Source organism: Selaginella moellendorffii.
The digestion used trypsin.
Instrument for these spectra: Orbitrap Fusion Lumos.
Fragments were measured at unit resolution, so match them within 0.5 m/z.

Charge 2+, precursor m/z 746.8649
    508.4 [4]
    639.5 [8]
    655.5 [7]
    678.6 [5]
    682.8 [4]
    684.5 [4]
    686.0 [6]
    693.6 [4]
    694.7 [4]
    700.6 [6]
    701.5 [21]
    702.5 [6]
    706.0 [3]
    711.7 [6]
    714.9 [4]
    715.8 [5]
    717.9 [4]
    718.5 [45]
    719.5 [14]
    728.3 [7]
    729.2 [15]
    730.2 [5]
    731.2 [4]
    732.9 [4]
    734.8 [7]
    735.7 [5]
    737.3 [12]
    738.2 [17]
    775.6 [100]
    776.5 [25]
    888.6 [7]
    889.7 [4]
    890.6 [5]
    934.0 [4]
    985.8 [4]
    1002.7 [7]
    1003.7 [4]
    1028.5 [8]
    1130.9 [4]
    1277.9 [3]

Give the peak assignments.
y4 at 508.4; y6 +GL at 678.6; y7 +P at 775.6; y8 +I at 888.6; y9 +N at 1002.7; y10 +Q at 1130.9; y11 +F at 1277.9; y11(2+) at 639.5; b6 at 718.5; b9 +PGL at 985.8; b6-H2O at 700.6; b6-NH3 at 701.5; parent-H2O(2+) at 738.2; b6-NH3 13C at 702.5; b6 13C at 719.5; y7 13C at 776.5; y8 13C at 889.7; y9 13C at 1003.7

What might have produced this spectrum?
SQFQNIPGLM[Oxidation]EGR (confidence 99%)

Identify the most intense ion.
m/z 775.6 represents y7, namely the last 7 residues (PGLMEGR), charge 1+.

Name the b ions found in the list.
b6 and b9.

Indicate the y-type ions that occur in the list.
y4, y6, y7, y8, y9, y10 and y11.